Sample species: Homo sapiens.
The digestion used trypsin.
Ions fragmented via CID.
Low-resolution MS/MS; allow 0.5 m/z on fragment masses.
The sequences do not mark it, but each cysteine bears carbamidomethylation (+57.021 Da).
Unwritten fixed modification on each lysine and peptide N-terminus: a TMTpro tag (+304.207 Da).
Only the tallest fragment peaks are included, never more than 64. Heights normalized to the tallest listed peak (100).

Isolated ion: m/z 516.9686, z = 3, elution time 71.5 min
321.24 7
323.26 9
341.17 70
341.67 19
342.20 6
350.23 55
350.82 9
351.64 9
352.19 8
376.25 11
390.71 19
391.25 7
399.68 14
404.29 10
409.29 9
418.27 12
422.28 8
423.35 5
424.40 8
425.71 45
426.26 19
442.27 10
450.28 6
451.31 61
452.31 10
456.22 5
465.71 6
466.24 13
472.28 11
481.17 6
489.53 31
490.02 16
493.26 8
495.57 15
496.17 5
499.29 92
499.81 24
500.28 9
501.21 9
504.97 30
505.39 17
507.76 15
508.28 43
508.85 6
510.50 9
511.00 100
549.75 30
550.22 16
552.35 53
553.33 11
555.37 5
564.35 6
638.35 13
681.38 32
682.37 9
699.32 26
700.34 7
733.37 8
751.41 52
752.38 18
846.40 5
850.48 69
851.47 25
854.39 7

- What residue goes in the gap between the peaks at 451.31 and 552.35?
  Taking the difference yields 101.04, in agreement with threonine (T), residue mass 101.05.

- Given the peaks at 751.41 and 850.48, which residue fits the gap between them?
  The distance between the peaks is 99.07, which fits the residue mass of valine (V), 99.07.

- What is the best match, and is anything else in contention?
  FGELVM[Oxidation]TK
Reliability: 99%

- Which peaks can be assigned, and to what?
  * 350.23 = y_3^2
* 376.25 = b_4^2
* 399.68 = y_4^2
* 425.71 = b_5^2
* 451.31 = y_1
* 456.22 = y_5^2
* 499.29 = b_6^2
* 511.00 = p-H2O^3
* 549.75 = b_7^2 or y_7^2
* 552.35 = y_2
* 553.33 = y_2 13C
* 638.35 = b_3
* 699.32 = y_3
* 700.34 = y_3 13C
* 733.37 = b_4-H2O
* 751.41 = b_4
* 752.38 = b_4 13C
* 850.48 = b_5
* 851.47 = b_5 13C

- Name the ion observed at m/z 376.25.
  You are looking at b_4^2 at m/z 376.25, which corresponds to the first 4 residues (FGEL), charge 2+.

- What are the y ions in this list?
  y1, y2, y3, y4 and y5.